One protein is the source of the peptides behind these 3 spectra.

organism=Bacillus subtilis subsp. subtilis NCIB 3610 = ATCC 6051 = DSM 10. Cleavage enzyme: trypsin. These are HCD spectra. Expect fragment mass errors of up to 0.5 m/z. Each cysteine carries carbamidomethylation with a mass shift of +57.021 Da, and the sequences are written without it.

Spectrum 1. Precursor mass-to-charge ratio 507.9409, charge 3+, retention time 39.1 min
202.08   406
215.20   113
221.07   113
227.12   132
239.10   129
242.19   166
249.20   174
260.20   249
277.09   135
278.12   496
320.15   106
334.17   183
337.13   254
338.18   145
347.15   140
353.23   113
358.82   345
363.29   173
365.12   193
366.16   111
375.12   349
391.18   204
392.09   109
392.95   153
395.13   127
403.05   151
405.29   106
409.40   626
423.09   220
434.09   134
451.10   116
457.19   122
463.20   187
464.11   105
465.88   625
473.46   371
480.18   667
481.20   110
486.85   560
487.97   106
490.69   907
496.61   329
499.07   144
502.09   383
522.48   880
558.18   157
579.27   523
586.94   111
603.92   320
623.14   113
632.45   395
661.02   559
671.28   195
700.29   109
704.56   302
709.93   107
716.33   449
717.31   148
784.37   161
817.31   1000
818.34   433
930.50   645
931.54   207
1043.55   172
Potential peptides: {"NSGGYLITHVGYLK": 0.99}
Assignments: 202.08 = b2, 242.19 = y2-H2O or b3-NH3, 260.20 = y2, 353.23 = b7^2, 358.82 = y6^2, 409.40 = y7^2, 423.09 = y3, 451.10 = a5, 463.20 = y4-NH3 or b9-H2O^2, 465.88 = y8^2, 480.18 = y4, 481.20 = y4 isotope, 502.09 = parent-H2O^3, 522.48 = y9^2, 579.27 = y5, 603.92 = y10^2, 632.45 = y11^2, 661.02 = y12^2, 704.56 = y13^2, 716.33 = y6, 717.31 = y6 isotope, 817.31 = y7, 818.34 = y7 isotope, 930.50 = y8, 931.54 = y8 isotope, 1043.55 = y9

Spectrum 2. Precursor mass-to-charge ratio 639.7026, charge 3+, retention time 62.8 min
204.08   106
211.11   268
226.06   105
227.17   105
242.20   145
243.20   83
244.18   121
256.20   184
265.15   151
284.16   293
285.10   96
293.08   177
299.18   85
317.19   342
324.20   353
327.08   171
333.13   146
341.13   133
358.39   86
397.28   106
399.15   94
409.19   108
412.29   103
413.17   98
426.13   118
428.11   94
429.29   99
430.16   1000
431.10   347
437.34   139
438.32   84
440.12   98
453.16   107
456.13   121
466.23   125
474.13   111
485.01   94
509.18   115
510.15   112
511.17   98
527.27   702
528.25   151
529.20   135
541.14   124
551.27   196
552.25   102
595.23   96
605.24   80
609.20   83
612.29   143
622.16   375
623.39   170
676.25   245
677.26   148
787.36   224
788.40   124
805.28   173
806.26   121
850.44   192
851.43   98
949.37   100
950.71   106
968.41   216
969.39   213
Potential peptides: {"LKVPIIEGVYEFVPWK": 0.99}
Assignments: 242.20 = b2, 324.20 = b3-NH3 or b6-H2O^2, 333.13 = y2, 341.13 = b3, 397.28 = b7^2, 430.16 = y3, 431.10 = y3 isotope, 529.20 = y4, 551.27 = b5, 676.25 = y5, 787.36 = y6-H2O, 788.40 = y6-H2O isotope, 805.28 = y6, 850.44 = b8, 851.43 = b8 isotope, 968.41 = y7

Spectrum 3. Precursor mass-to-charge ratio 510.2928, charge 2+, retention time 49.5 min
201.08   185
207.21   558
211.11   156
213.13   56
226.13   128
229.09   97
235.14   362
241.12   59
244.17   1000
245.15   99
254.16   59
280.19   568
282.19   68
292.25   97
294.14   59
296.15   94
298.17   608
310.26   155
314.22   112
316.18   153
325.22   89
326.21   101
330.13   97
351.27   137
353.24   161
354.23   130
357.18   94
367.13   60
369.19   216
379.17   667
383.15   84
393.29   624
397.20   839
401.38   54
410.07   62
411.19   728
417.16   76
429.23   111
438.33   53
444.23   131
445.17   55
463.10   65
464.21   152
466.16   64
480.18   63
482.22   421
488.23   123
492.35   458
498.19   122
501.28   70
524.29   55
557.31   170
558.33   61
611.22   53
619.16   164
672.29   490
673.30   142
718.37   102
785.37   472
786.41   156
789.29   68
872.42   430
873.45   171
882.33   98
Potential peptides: {"FSIDLSIPK": 0.99}
Assignments: 207.21 = a2, 226.13 = y2-H2O, 235.14 = b2, 244.17 = y2, 330.13 = b3-H2O, 357.18 = y3, 393.29 = y7^2, 444.23 = y4, 463.10 = b4, 501.28 = parent-H2O^2, 557.31 = y5, 672.29 = y6, 673.30 = y6 isotope, 785.37 = y7, 786.41 = y7 isotope, 872.42 = y8

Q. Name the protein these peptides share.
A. SPbeta prophage-derived uncharacterized protein YopA (yopA, O31937).

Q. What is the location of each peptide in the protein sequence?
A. NSGGYLITHVGYLK (175-188), FSIDLSIPK (344-352), LKVPIIEGVYEFVPWK (419-434).

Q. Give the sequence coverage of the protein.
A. Together they cover 39 out of 438 residues (9%).